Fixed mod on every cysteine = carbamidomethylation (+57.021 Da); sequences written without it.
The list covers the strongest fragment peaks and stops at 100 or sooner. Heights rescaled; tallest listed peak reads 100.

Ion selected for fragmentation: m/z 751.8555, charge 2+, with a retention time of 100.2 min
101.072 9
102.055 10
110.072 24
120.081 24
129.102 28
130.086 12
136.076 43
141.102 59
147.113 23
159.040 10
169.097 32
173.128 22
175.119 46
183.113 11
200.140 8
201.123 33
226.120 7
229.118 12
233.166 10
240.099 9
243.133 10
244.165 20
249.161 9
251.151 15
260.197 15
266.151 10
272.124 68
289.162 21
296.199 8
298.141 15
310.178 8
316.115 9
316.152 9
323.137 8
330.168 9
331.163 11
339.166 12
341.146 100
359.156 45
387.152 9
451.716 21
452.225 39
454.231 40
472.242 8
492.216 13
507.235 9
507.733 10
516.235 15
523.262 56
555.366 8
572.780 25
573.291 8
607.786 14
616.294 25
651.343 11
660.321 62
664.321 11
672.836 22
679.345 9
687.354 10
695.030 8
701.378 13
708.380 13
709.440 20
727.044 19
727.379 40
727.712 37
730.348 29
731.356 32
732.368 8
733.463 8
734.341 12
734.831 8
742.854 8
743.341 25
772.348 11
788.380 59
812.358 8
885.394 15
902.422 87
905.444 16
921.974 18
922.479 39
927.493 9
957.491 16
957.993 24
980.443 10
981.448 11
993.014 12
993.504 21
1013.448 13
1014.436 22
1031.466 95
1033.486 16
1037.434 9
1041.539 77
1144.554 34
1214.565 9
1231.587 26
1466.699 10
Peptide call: (+43.01)-DLSLENGAHAYNR, 99%
Formula: C62H95N21O23
Monoisotopic mass: 1501.6910 Da
Explained intensity: 57%
Protein: DNA (cytosine-5)-methyltransferase 1 (DNMT1, P26358)
Taxon: Homo sapiens
Residues whose order the peaks leave open: none
Identified fragments: Imm-E 102.06 | Imm-H 110.07 | Imm-Y 136.08 | b_1 159.04 | internal-LS-CO 173.13 | y_1 175.12 | internal-LS-H2O 183.11 | internal-LS 201.12 | internal-LE 243.13 | b_2 272.12 | y_2 289.16 | internal-SLE 330.17 | a_3 331.16 | b_3-H2O 341.15 | b_3 359.16 | y_8 2+ 451.72 | y_3 452.23 | b_4-H2O 454.23 | b_4 472.24 | y_9-H2O 2+ 507.24 | y_9-H2O 2+ isotope 507.73 | y_9 2+ 516.24 | y_4 523.26 | y_10 2+ 572.78 | y_11 2+ 616.29 | y_5 660.32 | y_12-NH3 2+ 664.32 | y_12 2+ 672.84 | y_6 731.36 | parent-H2O 2+ 742.85 | parent-NH3 2+ 743.34 | b_7 772.35 | y_7 788.38 | y_8-NH3 885.39 | y_8 902.42 | b_9 980.44 | b_9 isotope 981.45 | y_9-H2O 1013.45 | y_9-NH3 1014.44 | y_9 1031.47 | y_10 1144.55 | y_11 1231.59

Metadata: Sample organism: Homo sapiens. Conditions of this sample: material: cell line; strain: SNU119. The proteins underwent trypsin digestion. The technique used to fragment the peptides was HCD.